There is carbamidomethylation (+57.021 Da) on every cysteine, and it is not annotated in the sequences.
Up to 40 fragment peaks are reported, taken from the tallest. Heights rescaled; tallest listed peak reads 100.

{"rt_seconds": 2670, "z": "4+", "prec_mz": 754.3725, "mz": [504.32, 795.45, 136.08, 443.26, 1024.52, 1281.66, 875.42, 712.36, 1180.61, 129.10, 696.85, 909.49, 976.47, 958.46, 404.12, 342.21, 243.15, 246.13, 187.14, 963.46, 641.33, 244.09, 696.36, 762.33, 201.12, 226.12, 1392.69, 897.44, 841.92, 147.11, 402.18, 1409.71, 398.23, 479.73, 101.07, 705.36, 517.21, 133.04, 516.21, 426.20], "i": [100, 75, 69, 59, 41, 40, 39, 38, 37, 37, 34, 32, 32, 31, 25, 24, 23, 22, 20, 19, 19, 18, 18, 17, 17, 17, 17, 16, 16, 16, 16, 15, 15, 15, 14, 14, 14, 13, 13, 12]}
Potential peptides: {"NKVTPN[+0.9840]GYTLDQCIQTGVDNPGHPFIK": "highly likely, 95%"}
Mods: deamidation on N6
Formula: C132H204N36O43S
Bonds covered: 16 of 26
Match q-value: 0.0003
Source protein: Creatine kinase S-type, mitochondrial (CKMT2, P17540)
Protein's organism: Homo sapiens
Order taken from the database: N1-K2, P5-G7, D11-Q12, C13-I14, G17-V18, P21-H23, P24-I26
Labelled peaks: 504.32 y4, 795.45 y7, 136.08 imm Y, 443.26 b4, 1024.52 y9, 1281.66 y12, 875.42 b8, 712.36 b7, 1180.61 y11, 129.10 y1-H2O, 696.85 y13-NH3^2+, 909.49 y8, 976.47 b9, 958.46 b9-H2O, 404.12 int(DQC), 342.21 b3, 243.15 b2, 963.46 y17^2+, 641.33 y12^2+, 244.09 int(DQ), 696.36 y13-H2O^2+, 201.12 int(VT), 226.12 b2-NH3, 1392.69 y13-NH3, 897.44 y16-NH3^2+, 841.92 y15^2+, 147.11 y1, 402.18 int(QCI), 1409.71 y13, 398.23 y7^2+, 479.73 b9-H2O^2+, 101.07 imm Q, 705.36 y13^2+, 517.21 int(LDQC), 133.04 imm C(cam), 426.20 int(VDNP)

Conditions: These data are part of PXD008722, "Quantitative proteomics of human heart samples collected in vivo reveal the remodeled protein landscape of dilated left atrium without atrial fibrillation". Material from Homo sapiens was analysed. Sample conditions: material: right atrium biopsy; clinical group: mitral valve regurgitation; fraction: 8. Cleaved with trypsin. Instrument: Q Exactive (fragmentation by HCD).